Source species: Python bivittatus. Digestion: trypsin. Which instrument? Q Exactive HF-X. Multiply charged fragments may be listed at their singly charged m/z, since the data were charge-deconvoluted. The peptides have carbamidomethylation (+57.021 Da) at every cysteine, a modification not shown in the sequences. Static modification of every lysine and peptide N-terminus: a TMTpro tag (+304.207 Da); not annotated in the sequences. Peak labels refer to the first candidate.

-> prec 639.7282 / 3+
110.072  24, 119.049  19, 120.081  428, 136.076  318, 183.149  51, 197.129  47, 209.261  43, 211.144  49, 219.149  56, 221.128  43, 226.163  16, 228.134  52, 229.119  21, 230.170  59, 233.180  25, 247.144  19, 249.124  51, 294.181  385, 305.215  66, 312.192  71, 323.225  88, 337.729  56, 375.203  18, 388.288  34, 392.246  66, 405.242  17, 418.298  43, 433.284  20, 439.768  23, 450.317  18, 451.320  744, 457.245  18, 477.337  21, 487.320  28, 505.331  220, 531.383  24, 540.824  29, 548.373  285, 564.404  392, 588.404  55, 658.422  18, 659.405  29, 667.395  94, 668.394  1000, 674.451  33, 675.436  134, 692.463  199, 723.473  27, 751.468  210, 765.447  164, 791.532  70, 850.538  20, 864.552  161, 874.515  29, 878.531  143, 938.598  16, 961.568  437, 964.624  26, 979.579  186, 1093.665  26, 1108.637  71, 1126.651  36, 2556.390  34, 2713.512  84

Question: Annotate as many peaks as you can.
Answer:
  451.32 y1 +K
  226.16 y1++
  564.40 y2 +L
  692.46 y3 +Q
  791.53 y4 +V
  938.60 y5 +F
  392.25 b1 +S
  505.33 b2 +I
  668.39 b3 +Y
  765.45 b4 +P
  878.53 b5 +L
  979.58 b6 +T
  1126.65 b7 +F
  674.45 y3-H2O
  675.44 y3-NH3
  487.32 b2-H2O
  961.57 b6-H2O
  1108.64 b7-H2O
  477.34 a2
  850.54 a5
  183.15 PL-CO internal
  211.14 PL internal
  219.15 FV-CO internal
  221.13 TF-CO internal
  228.13 VQ internal
  247.14 FV internal
  249.12 TF internal
  294.18 PLT-H2O internal
  312.19 PLT internal
  375.20 FVQ internal
  120.08 imm F
  136.08 imm Y
  305.22 tag ion

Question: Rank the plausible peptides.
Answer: SIYPLTFVQLK, 99%

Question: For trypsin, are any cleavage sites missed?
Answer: Zero.

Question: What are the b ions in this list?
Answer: b1, b2, b3, b4, b5, b6 and b7.

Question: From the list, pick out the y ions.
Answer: y1, y2, y3, y4 and y5.